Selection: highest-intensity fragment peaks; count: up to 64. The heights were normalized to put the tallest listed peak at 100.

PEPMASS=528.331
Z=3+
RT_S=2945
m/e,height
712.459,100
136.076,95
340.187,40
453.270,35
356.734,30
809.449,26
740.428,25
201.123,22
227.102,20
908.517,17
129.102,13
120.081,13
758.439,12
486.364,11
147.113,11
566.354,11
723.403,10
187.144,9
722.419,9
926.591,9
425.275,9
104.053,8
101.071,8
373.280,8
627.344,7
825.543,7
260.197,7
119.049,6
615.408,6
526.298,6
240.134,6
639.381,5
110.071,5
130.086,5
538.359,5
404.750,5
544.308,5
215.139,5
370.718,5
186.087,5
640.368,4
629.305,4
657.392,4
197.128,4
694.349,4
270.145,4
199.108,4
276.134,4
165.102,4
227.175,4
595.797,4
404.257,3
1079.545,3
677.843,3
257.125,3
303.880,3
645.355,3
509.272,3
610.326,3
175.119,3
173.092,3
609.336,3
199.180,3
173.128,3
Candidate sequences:
1. QKSTVLTIPEIIIK	very strong
PTMs: none | Chemical formula: C73H131N17O21 | Theoretical neutral mass: 1581.9705 Da | Bonds covered: 9 of 13 | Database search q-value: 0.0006 | Protein match: Coagulation factor XIII A chain (F13A1, P00488) | Species: Homo sapiens | Order not fixed by the main ion series: Q1-V5
Fragment ions:
a1+	101.071
b2-H2O++	120.081
y1-H2O+	129.102
y1-NH3+	130.086
y1+	147.113
internal TV-CO	173.128
y3++	187.144
internal LT-H2O	197.128
internal PE-CO	199.108
internal II-CO	199.180
internal TV	201.123
internal LT	215.139
internal PE	227.102
internal II	227.175
b2-NH3+	240.134
y2+	260.197
internal IPE	340.187
y6++	356.734
b7-H2O++	370.718
y3+	373.280
internal LTIP	425.275
internal IPEI	453.270
y4+	486.364
b5-H2O+	526.298
b5+	544.308
internal PEIII	566.354
y5+	615.408
b6-H2O+	639.381
b6-NH3+	640.368
b6+	657.392
y6+	712.459
b7-H2O+	740.428
b7+	758.439
y7+	825.543
y8+	926.591

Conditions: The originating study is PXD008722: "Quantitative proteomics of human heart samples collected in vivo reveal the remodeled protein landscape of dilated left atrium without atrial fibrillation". This one is from Homo sapiens. Proteolysis: trypsin. Fragmentation: HCD; instrument: Q Exactive.